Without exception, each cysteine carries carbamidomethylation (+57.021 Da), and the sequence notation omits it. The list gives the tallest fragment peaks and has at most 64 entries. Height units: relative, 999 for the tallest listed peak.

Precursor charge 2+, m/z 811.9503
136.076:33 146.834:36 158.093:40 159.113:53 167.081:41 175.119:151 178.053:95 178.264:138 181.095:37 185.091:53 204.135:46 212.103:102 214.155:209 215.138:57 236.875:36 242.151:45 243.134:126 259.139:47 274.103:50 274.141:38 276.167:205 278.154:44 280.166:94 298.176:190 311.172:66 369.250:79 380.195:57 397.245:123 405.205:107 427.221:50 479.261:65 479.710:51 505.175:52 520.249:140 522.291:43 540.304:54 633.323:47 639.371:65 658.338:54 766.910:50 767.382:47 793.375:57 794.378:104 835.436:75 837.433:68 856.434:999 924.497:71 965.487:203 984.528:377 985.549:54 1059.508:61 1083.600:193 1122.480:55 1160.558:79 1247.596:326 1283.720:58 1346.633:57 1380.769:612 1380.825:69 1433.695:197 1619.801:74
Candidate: LEPSLVKPTPGMTPR (very high, 99%)
Modifications: none; Theoretical neutral mass: 1621.8862 Da; Explained intensity: 50%; Bonds covered: 9 of 14; Source protein: Borealin (Cdca8, Q8BHX3); Protein's organism: Mus musculus; Precursor neutral mass: 1621.886 Da; Residues the ladder does not order: L1-E2, P10-P14
Interpreted peaks:
mz,ion
158.093,y1-NH3
167.081,internal PS-H2O
175.119,y1
185.091,internal PS
215.138,a2
243.134,b2
280.166,internal PSL-H2O
298.176,internal PSL
380.195,y7 2+
397.245,internal PSLV
427.221,b4
522.291,b5-H2O
540.304,b5
639.371,b6
658.338,y6
856.434,y8
984.528,y9
1083.600,y10
1283.720,y12
1380.769,y13

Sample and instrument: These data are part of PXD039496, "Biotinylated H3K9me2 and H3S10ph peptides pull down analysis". Taxonomy: Mus musculus. Sample details: strain: EGFP-SSC cell line; material: spermatogonial stem cell lysate; treatment: H3K9me2 peptide bait; time: 48 h differentiation co-culture; extract: biotin-streptavidin peptide pull-down, on-bead digest. The digestion used trypsin. Acquired on Orbitrap Fusion Lumos. Fragments with a clear isotope pattern were recalculated as singly charged ions.